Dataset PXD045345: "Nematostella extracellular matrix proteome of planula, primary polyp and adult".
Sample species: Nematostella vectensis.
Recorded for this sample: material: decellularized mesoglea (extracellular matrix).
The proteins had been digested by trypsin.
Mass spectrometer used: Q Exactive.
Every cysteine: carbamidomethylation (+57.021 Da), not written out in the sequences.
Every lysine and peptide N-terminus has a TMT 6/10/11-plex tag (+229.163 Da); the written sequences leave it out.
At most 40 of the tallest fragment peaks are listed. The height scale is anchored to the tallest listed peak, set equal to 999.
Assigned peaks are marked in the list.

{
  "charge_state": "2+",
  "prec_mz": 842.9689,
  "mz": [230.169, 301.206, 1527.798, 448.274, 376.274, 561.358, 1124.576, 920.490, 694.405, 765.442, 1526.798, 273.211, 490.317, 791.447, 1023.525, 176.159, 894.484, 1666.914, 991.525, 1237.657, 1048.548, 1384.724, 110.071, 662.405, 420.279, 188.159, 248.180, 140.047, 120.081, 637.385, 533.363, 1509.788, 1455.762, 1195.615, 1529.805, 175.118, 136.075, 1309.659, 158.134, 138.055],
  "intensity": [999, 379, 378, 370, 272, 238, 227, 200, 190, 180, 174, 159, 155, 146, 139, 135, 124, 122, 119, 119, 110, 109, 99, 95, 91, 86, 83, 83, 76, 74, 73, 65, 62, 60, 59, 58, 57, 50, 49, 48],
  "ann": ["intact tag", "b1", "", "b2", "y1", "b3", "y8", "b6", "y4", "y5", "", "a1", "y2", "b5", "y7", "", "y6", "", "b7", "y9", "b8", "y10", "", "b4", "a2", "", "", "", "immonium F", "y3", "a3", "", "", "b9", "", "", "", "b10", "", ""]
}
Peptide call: AFLTEEAGFNK
Estimated confidence: very high
Lower-ranked matches: -
Modifications: only the fixed ones | Formula: C72[13C]8H123N15[15N]2O22 | Theoretical neutral mass: 1683.9238 Da | Precursor mass error: -0.3 ppm | Bonds covered: 10 of 10 | Protein: CWF21 domain-containing protein (NEMVEDRAFT_v1g86218, A7RM21) | Residues: 95-105 | Residues the ladder does not order: none